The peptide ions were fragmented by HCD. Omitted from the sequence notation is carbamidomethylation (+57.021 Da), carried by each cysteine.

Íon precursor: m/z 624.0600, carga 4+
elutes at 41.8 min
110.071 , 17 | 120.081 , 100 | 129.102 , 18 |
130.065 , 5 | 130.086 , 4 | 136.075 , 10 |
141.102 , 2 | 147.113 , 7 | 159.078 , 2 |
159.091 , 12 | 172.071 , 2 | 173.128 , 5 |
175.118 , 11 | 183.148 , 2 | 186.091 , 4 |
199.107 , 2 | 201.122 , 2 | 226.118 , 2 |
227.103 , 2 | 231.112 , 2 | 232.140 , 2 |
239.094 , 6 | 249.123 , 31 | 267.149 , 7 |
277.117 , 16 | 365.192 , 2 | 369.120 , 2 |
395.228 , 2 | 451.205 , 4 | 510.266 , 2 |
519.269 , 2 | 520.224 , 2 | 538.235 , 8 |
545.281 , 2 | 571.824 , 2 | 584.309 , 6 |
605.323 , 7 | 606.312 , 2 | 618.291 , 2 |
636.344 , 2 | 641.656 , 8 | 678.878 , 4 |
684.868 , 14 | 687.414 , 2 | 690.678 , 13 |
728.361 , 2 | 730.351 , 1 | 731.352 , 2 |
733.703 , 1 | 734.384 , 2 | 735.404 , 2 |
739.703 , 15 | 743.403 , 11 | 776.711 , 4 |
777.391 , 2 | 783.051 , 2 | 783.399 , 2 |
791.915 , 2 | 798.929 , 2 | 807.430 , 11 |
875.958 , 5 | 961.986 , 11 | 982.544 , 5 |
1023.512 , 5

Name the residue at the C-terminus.
Arginine [R].

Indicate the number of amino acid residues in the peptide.
Residues: 21.

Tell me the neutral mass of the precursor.
Result 2492.211 Da; calc: (m/z − 1.00728) × 4.

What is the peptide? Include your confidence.
- FEFFGDHQEAFRPGAIVSPWR	99%

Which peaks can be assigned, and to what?
y1 at 175.12, y4 at 545.28, y9 at 982.54, y12++ at 678.88, y13++ at 743.40, y14++ at 807.43, y15++ at 875.96, y15+++ at 584.31, y17++ at 961.99, y17+++ at 641.66, y18+++ at 690.68, y19+++ at 739.70, b2 at 277.12, a2 at 249.12, internal PGA at 226.12, H immonium at 110.07, F immonium at 120.08, W immonium at 159.09